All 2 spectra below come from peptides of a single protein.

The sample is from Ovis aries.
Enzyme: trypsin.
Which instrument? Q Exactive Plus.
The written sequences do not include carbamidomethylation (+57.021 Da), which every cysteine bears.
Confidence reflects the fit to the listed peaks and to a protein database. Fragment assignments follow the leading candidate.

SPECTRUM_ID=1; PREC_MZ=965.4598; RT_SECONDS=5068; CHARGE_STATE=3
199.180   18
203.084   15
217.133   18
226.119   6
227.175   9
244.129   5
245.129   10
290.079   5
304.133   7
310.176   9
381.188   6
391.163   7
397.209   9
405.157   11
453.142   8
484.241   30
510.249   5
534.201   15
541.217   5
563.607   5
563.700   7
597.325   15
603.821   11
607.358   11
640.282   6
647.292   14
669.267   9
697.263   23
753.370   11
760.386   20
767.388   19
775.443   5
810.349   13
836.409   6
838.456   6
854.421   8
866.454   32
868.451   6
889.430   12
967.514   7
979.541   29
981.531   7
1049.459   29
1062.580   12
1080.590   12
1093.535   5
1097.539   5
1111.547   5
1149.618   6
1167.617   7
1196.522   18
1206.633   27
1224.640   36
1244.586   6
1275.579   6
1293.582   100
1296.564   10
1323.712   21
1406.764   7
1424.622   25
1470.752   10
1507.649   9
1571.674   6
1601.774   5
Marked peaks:
y2 310.176
y3 397.209
y4 484.241
y5 597.325
y6 760.386
y7 889.430
y8 1049.459
y9 1196.522
y10 1293.582
y10²⁺ 647.292
y11 1424.622
y12 1571.674
b2 227.175
b6 607.358
b7 767.388
b8 866.454
b9 979.541
b10 1080.590
b11 1167.617
b12 1224.640
b13 1323.712
b14 1470.752
b15 1601.774
y10-H2O 1275.579
b10-H2O 1062.580
b11-H2O 1149.618
b12-H2O 1206.633
b12-H2O²⁺ 603.821
a2 199.180
a8 838.456
PF-CO internal 217.133
SGV-H2O internal 226.119
SGV internal 244.129
PF internal 245.129
CE internal 290.079
GVM[Oxidation] internal 304.133
SGVH internal 381.188
SGVM[Oxidation] internal 391.163
PFC internal 405.157
CEY internal 453.142
HCVL internal 510.249
PFCE internal 534.201
PFCEY internal 697.263
PFCEYI internal 810.349
Ranking:
1) IISGVHCVLTSGVM[Oxidation]MPFCEYISSYK (98%)

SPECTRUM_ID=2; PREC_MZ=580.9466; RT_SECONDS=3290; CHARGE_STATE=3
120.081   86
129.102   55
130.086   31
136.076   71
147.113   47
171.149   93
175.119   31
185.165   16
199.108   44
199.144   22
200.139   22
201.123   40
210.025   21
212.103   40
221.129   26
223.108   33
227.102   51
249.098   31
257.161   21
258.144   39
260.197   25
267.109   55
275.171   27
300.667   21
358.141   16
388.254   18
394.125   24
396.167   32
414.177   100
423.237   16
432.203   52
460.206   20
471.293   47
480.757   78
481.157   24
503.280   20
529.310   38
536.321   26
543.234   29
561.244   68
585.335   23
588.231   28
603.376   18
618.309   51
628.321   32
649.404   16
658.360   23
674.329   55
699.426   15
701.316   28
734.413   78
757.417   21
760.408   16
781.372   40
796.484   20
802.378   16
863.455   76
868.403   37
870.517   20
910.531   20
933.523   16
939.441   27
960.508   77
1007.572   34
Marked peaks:
y1 147.113
y2 275.171
y3 388.254
y4 503.280
y5 618.309
y6 781.372
y7 868.403
y8 939.441
b2 267.109
b3 414.177
b4 561.244
b5 674.329
y1-H2O 129.102
y1-NH3 130.086
y2-H2O 257.161
y2-NH3 258.144
b2-H2O 249.098
b3-H2O 396.167
b4-H2O 543.234
YDD internal 394.125
HFF internal 432.203
SYDD internal 481.157
F immonium 120.081
Y immonium 136.076
Ranking:
1) EHFFLQASYDDIQK (99%)

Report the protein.
Inactive ribonuclease-like protein 9 (JEQ12_017984, A0A836D054).

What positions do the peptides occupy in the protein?
EHFFLQASYDDIQK (389-402), IISGVHCVLTSGVMMPFCEYISSYK (424-448).

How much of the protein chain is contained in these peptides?
Residues covered: 39; residues in the protein: 476; coverage: 8%.